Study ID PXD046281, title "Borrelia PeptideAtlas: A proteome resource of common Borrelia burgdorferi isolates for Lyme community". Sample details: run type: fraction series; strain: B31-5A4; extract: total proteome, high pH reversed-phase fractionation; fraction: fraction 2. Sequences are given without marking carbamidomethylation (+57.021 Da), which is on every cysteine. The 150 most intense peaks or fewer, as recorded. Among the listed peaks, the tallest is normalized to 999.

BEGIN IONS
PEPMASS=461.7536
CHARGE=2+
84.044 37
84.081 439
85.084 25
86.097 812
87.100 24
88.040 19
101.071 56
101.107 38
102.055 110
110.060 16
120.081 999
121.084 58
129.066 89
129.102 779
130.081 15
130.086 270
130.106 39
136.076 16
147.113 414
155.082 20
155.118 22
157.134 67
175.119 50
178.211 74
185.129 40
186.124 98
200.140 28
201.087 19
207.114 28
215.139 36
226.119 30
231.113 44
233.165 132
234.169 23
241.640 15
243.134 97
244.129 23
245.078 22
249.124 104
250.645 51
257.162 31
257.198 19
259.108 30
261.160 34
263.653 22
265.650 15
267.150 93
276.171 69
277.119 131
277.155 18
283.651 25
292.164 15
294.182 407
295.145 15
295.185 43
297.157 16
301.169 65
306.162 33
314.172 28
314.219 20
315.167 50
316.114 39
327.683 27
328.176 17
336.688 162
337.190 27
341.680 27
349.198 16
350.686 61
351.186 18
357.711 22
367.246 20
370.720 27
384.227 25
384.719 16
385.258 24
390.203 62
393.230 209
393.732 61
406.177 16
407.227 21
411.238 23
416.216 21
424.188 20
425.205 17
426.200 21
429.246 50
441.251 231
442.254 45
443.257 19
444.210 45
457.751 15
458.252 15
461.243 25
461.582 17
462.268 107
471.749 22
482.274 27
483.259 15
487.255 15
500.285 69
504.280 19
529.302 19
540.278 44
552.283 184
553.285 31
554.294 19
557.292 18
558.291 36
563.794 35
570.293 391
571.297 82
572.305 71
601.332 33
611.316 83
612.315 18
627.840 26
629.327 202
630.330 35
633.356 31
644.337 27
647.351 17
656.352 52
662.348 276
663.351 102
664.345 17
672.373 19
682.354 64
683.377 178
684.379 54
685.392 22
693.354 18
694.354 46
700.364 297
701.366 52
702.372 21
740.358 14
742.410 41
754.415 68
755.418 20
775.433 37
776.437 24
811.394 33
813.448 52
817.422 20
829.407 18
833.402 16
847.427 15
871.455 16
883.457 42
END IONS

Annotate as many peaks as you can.
84.044 (a1), 84.081 (K-NH3 immonium), 85.084 (K-NH3 immonium isotope), 86.097 (L/I immonium), 87.100 (L/I immonium isotope), 101.107 (K immonium), 102.055 (E immonium), 120.081 (F immonium), 121.084 (F immonium isotope), 129.102 (y1-H2O), 130.086 (y1-NH3), 130.106 (y1-H2O isotope), 147.113 (y1), 233.165 (internal-IF-CO), 234.169 (internal-IF-CO isotope), 241.640 (b4-H2O 2+), 249.124 (internal-FE-CO), 250.645 (b4 2+), 259.108 (internal-FE-H2O), 261.160 (internal-IF), 276.171 (y2-H2O), 277.119 (internal-FE), 277.155 (y2-NH3), 294.182 (y2), 295.185 (y2 isotope), 306.162 (b5-H2O 2+), 315.167 (b5 2+), 390.203 (internal-IFE), 406.177 (internal-FEF-H2O), 424.188 (internal-FEF), 482.274 (b4-H2O), 483.259 (b4-NH3), 500.285 (b4), 552.283 (y4-H2O), 553.285 (y4-H2O isotope), 554.294 (y4-H2O 2nd isotope), 570.293 (y4), 571.297 (y4 isotope), 601.332 (a5), 611.316 (b5-H2O), 612.315 (b5-H2O isotope), 629.327 (b5), 630.330 (b5 isotope), 683.377 (y5), 684.379 (y5 isotope), 685.392 (y5 2nd isotope)

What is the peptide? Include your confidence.
* (-18.01)-EKIFEFK [secure]